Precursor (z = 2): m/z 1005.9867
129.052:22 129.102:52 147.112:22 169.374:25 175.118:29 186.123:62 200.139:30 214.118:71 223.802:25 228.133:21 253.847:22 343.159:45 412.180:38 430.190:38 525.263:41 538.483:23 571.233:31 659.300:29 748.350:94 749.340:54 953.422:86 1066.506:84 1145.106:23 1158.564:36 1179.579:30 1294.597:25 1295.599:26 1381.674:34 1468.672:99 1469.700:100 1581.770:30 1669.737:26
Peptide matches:
* NVESISSDILGFTGDEATR - 99%
Formula: C84H135N23O34
Calculated monoisotopic mass: 2009.9542 Da
Precursor error: +2.3 ppm
Explained intensity: 54%
Bond coverage: 10 of 18
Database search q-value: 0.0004
Species: Arabidopsis thaliana
Order taken from the database: N1-V2, S7-D8, G11-F12, T13-T18
Peak identities:
y(1)	175.12
a(2)	186.12
b(2)	214.12
b(3)	343.16
b(4)-H2O	412.18
b(4)	430.19
b(5)-H2O	525.26
y(7)	749.34
y(9)	953.42
y(10)	1066.51
y(11)	1179.58
y(13)	1381.67
y(14)	1468.67
y(15)	1581.77

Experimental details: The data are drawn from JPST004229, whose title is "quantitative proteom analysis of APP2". Organism: Arabidopsis thaliana. Cleavage enzyme: trypsin. Data were collected with HCD fragmentation on Orbitrap Exploris 480.